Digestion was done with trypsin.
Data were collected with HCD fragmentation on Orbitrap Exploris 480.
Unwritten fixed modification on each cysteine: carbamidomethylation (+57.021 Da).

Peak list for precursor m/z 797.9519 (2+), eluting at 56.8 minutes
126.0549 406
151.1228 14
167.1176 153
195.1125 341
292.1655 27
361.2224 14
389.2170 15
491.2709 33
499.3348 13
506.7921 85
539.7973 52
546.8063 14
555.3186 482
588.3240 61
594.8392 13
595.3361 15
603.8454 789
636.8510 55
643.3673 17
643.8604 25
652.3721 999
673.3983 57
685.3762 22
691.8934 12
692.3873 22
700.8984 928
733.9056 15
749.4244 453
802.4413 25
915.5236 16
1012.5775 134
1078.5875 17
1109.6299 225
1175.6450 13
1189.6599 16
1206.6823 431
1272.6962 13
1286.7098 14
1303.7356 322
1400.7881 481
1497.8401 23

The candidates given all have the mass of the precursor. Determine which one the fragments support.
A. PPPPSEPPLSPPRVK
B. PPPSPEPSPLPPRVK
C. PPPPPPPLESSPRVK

Answer: C, PPPPPPPLESSPRVK.

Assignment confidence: almost certain
Fragment matches: {"167.1176": "a2", "195.1125": "b2", "292.1655": "b3", "361.2224": "a4", "389.2170": "b4", "499.3348": "y4", "506.7921": "y9++", "546.8063": "y10-NH3++", "555.3186": "y10++", "594.8392": "y11-H2O++", "595.3361": "y11-NH3++", "603.8454": "y11++", "643.3673": "y12-H2O++", "643.8604": "y12-NH3++", "652.3721": "y12++", "673.3983": "y6", "691.8934": "y13-H2O++", "692.3873": "y13-NH3++", "700.8984": "y13++", "749.4244": "y14++", "802.4413": "y7", "915.5236": "y8", "1012.5775": "y9", "1109.6299": "y10", "1189.6599": "y11-NH3", "1206.6823": "y11", "1286.7098": "y12-NH3", "1303.7356": "y12", "1400.7881": "y13", "1497.8401": "y14"}